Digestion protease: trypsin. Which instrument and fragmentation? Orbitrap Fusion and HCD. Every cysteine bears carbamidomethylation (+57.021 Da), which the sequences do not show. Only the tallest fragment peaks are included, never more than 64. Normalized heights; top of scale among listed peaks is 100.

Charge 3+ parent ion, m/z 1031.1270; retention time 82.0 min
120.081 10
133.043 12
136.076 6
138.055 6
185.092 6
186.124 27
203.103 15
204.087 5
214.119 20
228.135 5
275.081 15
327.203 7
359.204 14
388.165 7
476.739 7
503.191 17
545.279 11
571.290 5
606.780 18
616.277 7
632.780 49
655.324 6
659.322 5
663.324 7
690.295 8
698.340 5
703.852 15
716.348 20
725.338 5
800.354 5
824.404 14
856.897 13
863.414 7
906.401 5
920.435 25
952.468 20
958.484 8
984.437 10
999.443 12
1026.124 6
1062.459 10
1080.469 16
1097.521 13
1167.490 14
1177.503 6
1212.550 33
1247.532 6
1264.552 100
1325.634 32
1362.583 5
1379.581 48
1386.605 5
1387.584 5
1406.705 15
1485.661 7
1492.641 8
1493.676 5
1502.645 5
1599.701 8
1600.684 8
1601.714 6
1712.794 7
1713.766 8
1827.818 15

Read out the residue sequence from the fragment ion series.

Precursor at m/z 1031.1270 and 3+, hence neutral mass 3090.359 Da.

y ladder (C-terminus first), start = water + proton (19.018):
y2 203.103: +184.085 = a gap that fits P + S (order open)
y3 359.204: +156.101 = R
y4 545.279: +186.075 = W
y5 659.322: +114.043 = N
y6 716.348: +57.026 = G
y7 863.414: +147.066 = F
y8 920.435: +57.021 = G
y9 1080.469: +160.034 = C(+57.02)
y10 1167.490: +87.021 = S
y11 1264.552: +97.062 = P
y12 1379.581: +115.029 = D
Mass difference, last y ion to MH+: 1711.79 = a stretch of undetermined residues

b ladder (N-terminus first), start = proton (1.007):
b2 214.119: +213.112 = a gap that fits G + R, or N + V (order open)
b3 327.203: +113.084 = L/I
b 725.338: +398.135 = a stretch of undetermined residues
b 824.404: +99.066 = V
b 984.437: +160.033 = C(+57.02)
b 1097.521: +113.084 = L/I
b 1212.550: +115.029 = D
b 1325.634: +113.084 = L/I
b 1485.661: +160.027 = C(+57.02)
b 1599.701: +114.040 = N
b 1712.794: +113.093 = L/I
b 1827.818: +115.024 = D

What the steps support is (213.112 Da)L(398.135 Da)VCLDLCNLDPSCGFGNWR(184.085 Da); they leave the rest open. L = Leu or Ile.

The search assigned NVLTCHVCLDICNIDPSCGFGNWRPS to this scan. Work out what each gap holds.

213.112 = NV (calculated 213.111)
398.135 = TC(+57.02)H (calculated 398.137)
184.085 = PS (calculated 184.085)
The whole peptide comes to 3090.357 Da, against 3090.359 measured.

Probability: 99%
Matched peaks:
mz,ion
120.081,immonium F
133.043,immonium C(cam)
185.092,y2-H2O+
186.124,a2+
203.103,y2+
214.119,b2+
228.135,internal-NI
275.081,internal-CN
327.203,b3+
359.204,y3+
388.165,internal-ICN
503.191,internal-DICN
545.279,y4+
606.780,b10++
632.780,y11++
659.322,y5+
663.324,b11++
690.295,y12++
698.340,y6-H2O+
716.348,y6+
725.338,b6+
800.354,b13++
824.404,b7+
856.897,b14++
863.414,y7+
920.435,y8+
984.437,b8+
1062.459,y9-H2O+
1080.469,y9+
1097.521,b9+
1167.490,y10+
1212.550,b10+
1247.532,y11-NH3+
1264.552,y11+
1325.634,b11+
1379.581,y12+
1485.661,b12+
1493.676,b25++
1599.701,b13+
1712.794,b14+
1827.818,b15+